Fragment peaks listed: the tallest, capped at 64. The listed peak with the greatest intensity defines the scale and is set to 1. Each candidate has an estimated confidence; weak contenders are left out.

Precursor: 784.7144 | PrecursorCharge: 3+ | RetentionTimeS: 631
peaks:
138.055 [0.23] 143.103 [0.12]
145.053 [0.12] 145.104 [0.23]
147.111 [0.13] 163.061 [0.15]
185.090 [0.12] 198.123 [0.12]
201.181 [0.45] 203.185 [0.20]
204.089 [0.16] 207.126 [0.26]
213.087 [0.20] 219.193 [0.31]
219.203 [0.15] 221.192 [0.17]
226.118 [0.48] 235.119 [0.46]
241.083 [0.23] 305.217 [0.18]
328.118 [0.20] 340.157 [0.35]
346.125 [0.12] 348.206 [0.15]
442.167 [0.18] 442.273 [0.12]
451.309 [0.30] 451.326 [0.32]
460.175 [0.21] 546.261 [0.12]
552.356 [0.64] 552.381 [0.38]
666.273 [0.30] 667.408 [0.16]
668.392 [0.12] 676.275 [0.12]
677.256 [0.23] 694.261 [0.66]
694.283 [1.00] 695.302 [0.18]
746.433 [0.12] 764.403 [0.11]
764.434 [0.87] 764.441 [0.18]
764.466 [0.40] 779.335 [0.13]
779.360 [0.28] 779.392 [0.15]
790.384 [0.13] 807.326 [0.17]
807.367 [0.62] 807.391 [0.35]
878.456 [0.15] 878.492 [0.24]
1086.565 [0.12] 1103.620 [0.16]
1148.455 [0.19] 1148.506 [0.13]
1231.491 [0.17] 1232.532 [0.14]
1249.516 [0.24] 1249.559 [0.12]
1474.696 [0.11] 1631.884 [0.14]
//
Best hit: (ac)-TDSNPHIPDETPQNPDTK(itraq8), 99%
Mods: acetylation on the N-terminus and an iTRAQ 8-plex tag on K18; Elemental formula: C92[13C]7H154N27[15N]O38; Error: +1.3 ppm; Intensity explained: 32%; Bonds covered: 10 of 17; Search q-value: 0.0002; Order not shown by the fragments: T1-S3, P5-H6, P8-E10, P12-Q13, P15-D16
Peaks accounted for:
241.083 → b2-H2O
328.118 → b3-H2O
346.125 → b3
348.206 → int PHI
451.326 → y1
460.175 → b4
552.356 → y2
676.275 → b6-H2O
677.256 → b6-NH3
694.283 → b6
746.433 → y4-H2O
764.441 → y4
807.367 → b7
878.492 → y5
1086.565 → y7-NH3
1103.620 → y7
1148.506 → b10
1249.516 → b11

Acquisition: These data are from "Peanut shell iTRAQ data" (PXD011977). Biological source: Arachis hypogaea. Sample conditions: run type: fraction series; material: shell; extract: high-pH reversed-phase peptide fraction; itraq channels: mixed treatment conditions. Protein cleavage by trypsin. Spectra were acquired on TripleTOF 5600.